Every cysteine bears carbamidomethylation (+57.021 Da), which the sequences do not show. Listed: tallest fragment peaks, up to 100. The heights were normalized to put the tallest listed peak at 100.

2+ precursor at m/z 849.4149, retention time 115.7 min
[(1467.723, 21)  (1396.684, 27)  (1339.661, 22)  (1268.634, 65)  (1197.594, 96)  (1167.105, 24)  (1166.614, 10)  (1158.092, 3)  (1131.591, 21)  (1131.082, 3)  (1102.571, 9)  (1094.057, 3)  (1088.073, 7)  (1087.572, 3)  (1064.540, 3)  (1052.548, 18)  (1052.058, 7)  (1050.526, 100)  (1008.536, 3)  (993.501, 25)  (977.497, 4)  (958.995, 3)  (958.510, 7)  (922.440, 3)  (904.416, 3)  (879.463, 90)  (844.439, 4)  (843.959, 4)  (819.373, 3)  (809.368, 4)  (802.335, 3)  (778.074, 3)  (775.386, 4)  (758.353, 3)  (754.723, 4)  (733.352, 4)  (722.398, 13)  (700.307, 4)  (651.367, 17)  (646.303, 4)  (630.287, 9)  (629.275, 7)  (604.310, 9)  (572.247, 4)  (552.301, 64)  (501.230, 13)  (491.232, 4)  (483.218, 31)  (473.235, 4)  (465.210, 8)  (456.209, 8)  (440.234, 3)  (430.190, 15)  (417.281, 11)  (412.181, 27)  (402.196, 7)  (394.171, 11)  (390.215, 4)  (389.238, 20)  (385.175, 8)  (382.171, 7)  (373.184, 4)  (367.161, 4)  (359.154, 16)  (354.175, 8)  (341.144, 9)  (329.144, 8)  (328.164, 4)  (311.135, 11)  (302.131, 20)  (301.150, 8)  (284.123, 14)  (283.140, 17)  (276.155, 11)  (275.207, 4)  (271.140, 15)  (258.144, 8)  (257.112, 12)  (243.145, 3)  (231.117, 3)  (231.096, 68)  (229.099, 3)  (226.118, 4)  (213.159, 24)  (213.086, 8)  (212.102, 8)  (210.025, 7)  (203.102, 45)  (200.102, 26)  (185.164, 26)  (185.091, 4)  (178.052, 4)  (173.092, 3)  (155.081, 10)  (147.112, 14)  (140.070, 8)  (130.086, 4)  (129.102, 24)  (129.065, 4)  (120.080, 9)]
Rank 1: TEAGAAFGNPMVYLEK, probability 99%
Modifications: none; Chemical formula: C76H116N18O24S; Calculated mass: 1696.8131 Da; Bond coverage: 13 of 15; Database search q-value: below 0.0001; Protein: Biotin carboxylase (accC, P37798); Precursor neutral mass: 1696.815 Da
Peak annotations:
- 120.08: imm F
- 129.07: internal-AG
- 129.10: y1-18
- 130.09: y1-17
- 147.11: y1
- 200.10: internal-AGA
- 203.10: a2
- 212.10: internal-NP
- 213.09: b2-18
- 229.10: internal-PM
- 231.10: b2
- 231.12: internal-MV
- 258.14: y2-18
- 271.14: internal-AGAA
- 276.16: y2
- 284.12: b3-18
- 302.13: b3
- 329.14: internal-EAGA
- 341.14: b4-18
- 359.15: b4
- 389.24: y3
- 402.20: a5
- 412.18: b5-18
- 430.19: b5
- 473.24: a6
- 483.22: b6-18
- 491.23: internal-PMVY
- 501.23: b6
- 552.30: y4
- 604.31: internal-PMVYL
- 630.29: b7-18
- 651.37: y5
- 733.35: internal-PMVYLE
- 802.34: b9-17
- 879.46: y7
- 993.50: y8
- 1050.53: y9
- 1197.59: y10
- 1268.63: y11
- 1339.66: y12
- 1396.68: y13
- 1467.72: y14

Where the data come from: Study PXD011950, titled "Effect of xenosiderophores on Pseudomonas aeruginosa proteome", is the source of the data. The origin of the sample is Pseudomonas aeruginosa PAO1. Sample details: strain: PAO1; material: cell lysate; medium: iron-starvation medium. enzyme=trypsin. Run on Q Exactive.